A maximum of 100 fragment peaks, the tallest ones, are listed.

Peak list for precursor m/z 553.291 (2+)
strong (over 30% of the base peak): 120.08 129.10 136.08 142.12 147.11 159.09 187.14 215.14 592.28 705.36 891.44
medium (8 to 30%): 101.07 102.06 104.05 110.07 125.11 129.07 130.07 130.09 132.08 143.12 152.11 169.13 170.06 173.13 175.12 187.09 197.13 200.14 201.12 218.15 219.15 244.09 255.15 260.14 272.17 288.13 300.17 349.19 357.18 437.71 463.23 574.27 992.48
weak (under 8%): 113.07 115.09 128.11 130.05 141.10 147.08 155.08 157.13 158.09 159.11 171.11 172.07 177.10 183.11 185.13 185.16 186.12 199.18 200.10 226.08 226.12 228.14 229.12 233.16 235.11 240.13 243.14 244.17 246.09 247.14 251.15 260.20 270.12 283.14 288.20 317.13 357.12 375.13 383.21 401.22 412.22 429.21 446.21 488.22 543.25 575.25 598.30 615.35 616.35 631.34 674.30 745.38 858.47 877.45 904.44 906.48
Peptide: LTWLENMAK
Assignment confidence: very high
Mods: none
Elemental formula: C50H80N12O14S
Theoretical neutral mass: 1104.5638 Da
Intensity explained: 57%
Cleavages seen: 8 of 8
Protein match: LD20667p (Zir, Q9VPI9)
Taxon: Drosophila melanogaster
Measured neutral mass: 1104.567 Da
Fragment ions: 147.11 -> y1; 218.15 -> y2; 349.19 -> y3; 463.23 -> y4; 592.28 -> y5; 705.36 -> y6; 891.44 -> y7; 992.48 -> y8; 215.14 -> b2; 401.22 -> b3; 129.10 -> y1-H2O; 130.09 -> y1-NH3; 200.14 -> y2-H2O; 201.12 -> y2-NH3; 574.27 -> y5-H2O; 575.25 -> y5-NH3; 437.71 -> y7-NH3++; 197.13 -> b2-H2O; 383.21 -> b3-H2O; 187.14 -> a2; 226.08 -> int EN-H2O; 243.14 -> int LE; 244.09 -> int EN; 246.09 -> int NM; 260.14 -> int TW-CO; 270.12 -> int TW-H2O; 272.17 -> int WL-CO; 288.13 -> int TW; 300.17 -> int WL; 317.13 -> int NMA; 357.12 -> int ENM-H2O; 357.18 -> int LEN; 375.13 -> int ENM; 429.21 -> int WLE; 488.22 -> int LENM; 102.06 -> immonium E; 104.05 -> immonium M; 159.09 -> immonium W

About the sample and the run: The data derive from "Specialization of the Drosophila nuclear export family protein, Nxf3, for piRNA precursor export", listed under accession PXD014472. Material from Drosophila melanogaster was analysed. Protease used: trypsin. The measurements used Q Exactive HF as the mass spectrometer and HCD for fragmentation.